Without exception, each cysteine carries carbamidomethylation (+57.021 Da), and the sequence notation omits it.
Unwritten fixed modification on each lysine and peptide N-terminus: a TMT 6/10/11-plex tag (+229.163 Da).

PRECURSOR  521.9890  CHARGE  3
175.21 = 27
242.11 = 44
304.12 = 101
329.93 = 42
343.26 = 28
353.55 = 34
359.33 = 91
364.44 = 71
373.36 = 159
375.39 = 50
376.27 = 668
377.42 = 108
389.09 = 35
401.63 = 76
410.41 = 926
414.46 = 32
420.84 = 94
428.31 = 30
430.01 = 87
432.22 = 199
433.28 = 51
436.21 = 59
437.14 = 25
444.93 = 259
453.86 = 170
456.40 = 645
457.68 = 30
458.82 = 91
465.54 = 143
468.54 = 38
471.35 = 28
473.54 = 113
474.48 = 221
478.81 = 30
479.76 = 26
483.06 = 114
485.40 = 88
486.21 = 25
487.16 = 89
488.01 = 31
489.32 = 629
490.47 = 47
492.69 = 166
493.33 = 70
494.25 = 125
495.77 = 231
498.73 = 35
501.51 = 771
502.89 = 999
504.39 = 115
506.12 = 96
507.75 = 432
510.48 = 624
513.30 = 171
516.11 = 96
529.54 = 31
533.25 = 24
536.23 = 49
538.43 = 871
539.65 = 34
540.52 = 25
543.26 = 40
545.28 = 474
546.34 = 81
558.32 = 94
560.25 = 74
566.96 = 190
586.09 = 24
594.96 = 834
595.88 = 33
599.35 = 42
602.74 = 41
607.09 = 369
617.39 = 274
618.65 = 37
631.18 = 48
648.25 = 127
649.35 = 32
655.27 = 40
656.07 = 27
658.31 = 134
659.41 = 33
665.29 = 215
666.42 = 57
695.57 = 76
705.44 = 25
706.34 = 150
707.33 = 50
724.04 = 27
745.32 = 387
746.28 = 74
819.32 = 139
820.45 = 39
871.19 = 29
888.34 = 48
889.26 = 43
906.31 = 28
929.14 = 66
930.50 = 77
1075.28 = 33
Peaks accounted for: 376.27 is y1 +K | 489.32 is y2 +L | 617.39 is y4 +GA | 745.32 is y5 +Q | 373.36 is y5++ | 430.01 is y6++ +L | 543.26 is b3 +AEI | 706.34 is b4 +Y | 819.32 is b5 +L | 410.41 is b5++ | 474.48 is b6++ +Q | 502.89 is b7++ +G | 538.43 is b8++ +A | 594.96 is b9++ +L | 471.35 is y2-H2O | 599.35 is y4-H2O | 516.11 is prec-H2O+++ | 377.42 is y1 isotope | 490.47 is y2 isotope | 707.33 is b4 isotope | 746.28 is y5 isotope | 820.45 is b5 isotope
Best match: AEIYLQGALK
Confidence in the match: 0.99
Modifications: only the fixed ones
Theoretical neutral mass: 1562.9438 Da
Share of listed intensity explained: 45%
Backbone bonds with an ion: 7 of 9
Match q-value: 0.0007
Source protein: Trafficking protein particle complex subunit 10 (TRAPPC10, P48553)
Taxon: Homo sapiens

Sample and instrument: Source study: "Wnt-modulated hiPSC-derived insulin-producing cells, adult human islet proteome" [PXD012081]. The material is from Homo sapiens. Sample details: run type: fraction series; material: hiPSC-derived pancreatic endocrine cells and adult pancreatic islets (mixed in TMT pool); extract: basic pH reversed-phase peptide fraction. Cleavage enzyme: trypsin. Data were collected with CID fragmentation on Orbitrap Fusion. Fragment masses are of low resolution, good to about 0.5 m/z.